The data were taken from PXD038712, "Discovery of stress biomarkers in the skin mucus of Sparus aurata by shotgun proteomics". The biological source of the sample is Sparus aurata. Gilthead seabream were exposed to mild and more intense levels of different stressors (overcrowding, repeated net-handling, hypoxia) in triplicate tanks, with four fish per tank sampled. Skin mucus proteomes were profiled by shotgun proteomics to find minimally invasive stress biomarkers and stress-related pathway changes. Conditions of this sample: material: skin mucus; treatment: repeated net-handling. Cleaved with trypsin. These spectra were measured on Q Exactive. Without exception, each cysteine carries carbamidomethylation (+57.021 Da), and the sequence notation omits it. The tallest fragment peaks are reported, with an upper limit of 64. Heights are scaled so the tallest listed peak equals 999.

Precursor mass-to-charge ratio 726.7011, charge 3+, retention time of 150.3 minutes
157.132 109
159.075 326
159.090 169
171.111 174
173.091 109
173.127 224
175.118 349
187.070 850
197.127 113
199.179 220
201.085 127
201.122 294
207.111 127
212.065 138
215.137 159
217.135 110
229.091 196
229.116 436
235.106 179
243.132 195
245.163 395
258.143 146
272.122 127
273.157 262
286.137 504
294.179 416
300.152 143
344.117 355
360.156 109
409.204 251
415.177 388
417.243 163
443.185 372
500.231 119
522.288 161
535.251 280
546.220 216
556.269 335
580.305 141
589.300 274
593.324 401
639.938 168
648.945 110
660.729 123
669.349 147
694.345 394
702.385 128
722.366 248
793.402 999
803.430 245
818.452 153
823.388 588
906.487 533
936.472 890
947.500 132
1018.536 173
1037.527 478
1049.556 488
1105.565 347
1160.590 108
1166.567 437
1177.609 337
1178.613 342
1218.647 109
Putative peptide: NNDVIICTAQILENYLER
Certainty: 99%
Runners-up: n/a
Modified residues: only the fixed ones; Bonds covered: 13 of 17; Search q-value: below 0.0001
Peak assignments: 175.12 is y1; 212.07 is b2-NH3; 229.09 is b2; 344.12 is b3; 417.24 is y3; 443.19 is b4; 556.27 is b5; 580.31 is y4; 669.35 is b6; 694.35 is y5; 823.39 is y6; 936.47 is y7; 1049.56 is y8; 1160.59 is y9-NH3; 1177.61 is y9; 1178.61 is y9 M+1